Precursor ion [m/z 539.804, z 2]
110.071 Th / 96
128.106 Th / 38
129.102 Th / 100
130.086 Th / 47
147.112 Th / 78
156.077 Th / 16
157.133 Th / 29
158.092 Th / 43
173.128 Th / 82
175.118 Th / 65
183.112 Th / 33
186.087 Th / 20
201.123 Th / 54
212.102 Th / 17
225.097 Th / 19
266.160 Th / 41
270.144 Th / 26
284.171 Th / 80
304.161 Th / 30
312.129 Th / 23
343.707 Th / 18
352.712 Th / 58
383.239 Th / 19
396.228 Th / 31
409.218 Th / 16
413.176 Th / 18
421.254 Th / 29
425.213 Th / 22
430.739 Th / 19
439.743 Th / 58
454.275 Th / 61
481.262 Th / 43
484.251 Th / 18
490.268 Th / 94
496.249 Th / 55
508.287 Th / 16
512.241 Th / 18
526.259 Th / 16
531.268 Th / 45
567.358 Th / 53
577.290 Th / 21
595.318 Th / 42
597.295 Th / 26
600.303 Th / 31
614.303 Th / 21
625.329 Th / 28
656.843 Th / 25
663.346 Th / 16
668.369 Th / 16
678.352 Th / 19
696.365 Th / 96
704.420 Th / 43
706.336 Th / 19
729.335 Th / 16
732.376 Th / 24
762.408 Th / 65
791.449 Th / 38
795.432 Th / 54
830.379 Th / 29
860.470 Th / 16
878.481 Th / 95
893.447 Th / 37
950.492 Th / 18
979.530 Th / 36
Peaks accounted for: y1 = 147.112, y2 = 284.171, y3 = 383.239, y4 = 454.275, y5 = 567.358, y6 = 704.420, y6(2+) = 352.712, y7 = 791.449, y7(2+) = 396.228, y8 = 878.481, y8(2+) = 439.743, y9 = 979.530, y9(2+) = 490.268, b2 = 201.123, b5 = 512.241, b6 = 625.329, b7 = 696.365, b8 = 795.432, y1-H2O = 129.102, y1-NH3 = 130.086, y2-H2O = 266.160, y8-H2O = 860.470, y8-H2O(2+) = 430.739, y9-H2O(2+) = 481.262, b2-H2O = 183.112, b3-H2O = 270.144, b6-H2O(2+) = 304.161, b7-H2O = 678.352, a2 = 173.128, a5 = 484.251, a7 = 668.369, int. SH = 225.097, int. SSH = 312.129, int. SHLA = 409.218, int. TSSH = 413.176, int. HLAV = 421.254, int. SSHL = 425.213, H immonium = 110.071
Call: VTSSHLAVHK
Confidence in the match: 0.99
Calculated mass: 1077.5931 Da
Share of listed intensity explained: 69%
Bond coverage: 9 of 9
From protein: Titin (TTN, Q8WZ42)
Species: Homo sapiens
Order not shown by the fragments: none

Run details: The analysed material came from Homo sapiens. Recorded for this sample: clinical group: histologically normal; time: adult; material: heart; extract: SDS-PAGE gel protein fractionation; method: gel fractionation, LTQ Orbitrap Elite; fraction: 03. Fragmentation mode: HCD.